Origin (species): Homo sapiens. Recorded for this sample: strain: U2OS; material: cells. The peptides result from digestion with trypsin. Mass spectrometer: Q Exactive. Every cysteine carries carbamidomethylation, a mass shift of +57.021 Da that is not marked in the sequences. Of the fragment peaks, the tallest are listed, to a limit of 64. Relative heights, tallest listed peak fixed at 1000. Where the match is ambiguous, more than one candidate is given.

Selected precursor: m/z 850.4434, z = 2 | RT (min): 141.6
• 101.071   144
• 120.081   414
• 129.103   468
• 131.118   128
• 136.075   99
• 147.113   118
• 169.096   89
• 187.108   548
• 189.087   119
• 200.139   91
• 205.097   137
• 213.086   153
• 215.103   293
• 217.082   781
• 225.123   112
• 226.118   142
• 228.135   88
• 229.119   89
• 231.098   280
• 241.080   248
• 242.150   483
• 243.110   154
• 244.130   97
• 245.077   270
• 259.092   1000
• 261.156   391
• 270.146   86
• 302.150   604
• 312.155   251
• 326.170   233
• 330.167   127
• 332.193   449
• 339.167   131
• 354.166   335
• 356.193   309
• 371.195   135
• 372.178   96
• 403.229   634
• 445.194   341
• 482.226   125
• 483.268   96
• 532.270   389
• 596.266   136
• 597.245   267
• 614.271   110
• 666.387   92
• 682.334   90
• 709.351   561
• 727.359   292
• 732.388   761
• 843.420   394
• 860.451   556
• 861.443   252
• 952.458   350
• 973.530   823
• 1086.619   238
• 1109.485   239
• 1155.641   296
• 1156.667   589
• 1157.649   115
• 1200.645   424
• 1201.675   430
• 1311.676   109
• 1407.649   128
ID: EELQNLIQSLEAANK (very strong)
Intensity explained: 60% | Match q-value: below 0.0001 | Protein match: COMM domain-containing protein 8 (COMMD8, Q9NX08) | Position in protein: 163-177 | Measured neutral mass: 1698.872 Da | Residues the ladder does not order: S9-L10
Peak identities: 147.113 y1, 261.156 y2, 332.193 y3, 403.229 y4, 532.270 y5, 732.388 y7, 860.451 y8, 973.530 y9, 1086.619 y10, 1200.645 y11, 259.092 b2, 372.178 b3, 614.271 b5, 727.359 b6, 129.103 y1-H2O, 244.130 y2-NH3, 843.420 y8-NH3, 1311.676 y12-NH3, 241.080 b2-H2O, 354.166 b3-H2O, 482.226 b4-H2O, 596.266 b5-H2O, 597.245 b5-NH3, 709.351 b6-H2O, 231.098 a2, 200.139 internal-NL-CO, 228.135 internal-NL, 242.150 internal-LQ, 243.110 internal-QN, 312.155 internal-SLE-H2O, 330.167 internal-SLE, 356.193 internal-LQN, 371.195 internal-ELQ, 101.071 imm Q